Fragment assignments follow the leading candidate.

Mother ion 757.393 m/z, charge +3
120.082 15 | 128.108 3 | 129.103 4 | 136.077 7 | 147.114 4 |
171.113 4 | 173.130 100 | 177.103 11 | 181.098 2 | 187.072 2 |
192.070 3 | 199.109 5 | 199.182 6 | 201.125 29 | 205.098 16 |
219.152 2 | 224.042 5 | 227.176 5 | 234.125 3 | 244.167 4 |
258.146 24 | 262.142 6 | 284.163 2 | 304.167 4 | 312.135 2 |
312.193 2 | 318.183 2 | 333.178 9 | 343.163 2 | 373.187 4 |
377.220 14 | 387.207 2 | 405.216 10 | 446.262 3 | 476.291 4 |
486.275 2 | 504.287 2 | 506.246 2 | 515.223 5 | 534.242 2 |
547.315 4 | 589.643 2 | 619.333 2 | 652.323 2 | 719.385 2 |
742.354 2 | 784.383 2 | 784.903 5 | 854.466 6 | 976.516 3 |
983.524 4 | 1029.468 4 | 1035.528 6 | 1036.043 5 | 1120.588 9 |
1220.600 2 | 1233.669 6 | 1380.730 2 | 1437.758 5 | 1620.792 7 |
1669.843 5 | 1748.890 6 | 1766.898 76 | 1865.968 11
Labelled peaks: 147.114: y1 +K | 262.142: y2 +D | 333.178: y3 +A | 446.262: y4 +L | 547.315: y5 +T | 983.524: y9 | 1120.588: y10 +H | 1233.669: y11 +L | 1380.730: y12 +F | 1437.758: y13 +G | 719.385: y13^2+ | 784.903: y14^2+ +M | 1669.843: y15 +T | 1766.898: y16 +P | 1865.968: y17 +V | 1035.528: y19^2+ +GF | 201.125: b2 +SI | 258.146: b3 +G | 405.216: b4 +F | 504.287: b5 +V | 129.103: y1-H2O | 1748.890: y16-H2O | 387.207: b4-H2O | 486.275: b5-H2O | 173.130: a2 | 377.220: a4 | 476.291: a5 | 171.113: int(IG) | 177.103: int(GF-CO) | 181.098: int(PT-H2O) | 187.072: int(EG) | 199.109: int(PT) | 205.098: int(GF) | 304.167: int(GFV) | 318.183: int(IGF) | 534.242: int(PTMGF) | 120.082: imm(F)
Top hit: SIGFVPTMGFLHEGHLTLADK
Confidence in the match: 0.99
Other contenders: none close
Modified residues: none
Chemical formula: C104H160N26O29S
Intensity explained: 82%
Residues whose order the peaks leave open: S1-I2, E13-L16

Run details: In terms of species, the sample is from Bacillus subtilis subsp. subtilis str. 168. The digest was prepared with trypsin. Run on Q Exactive.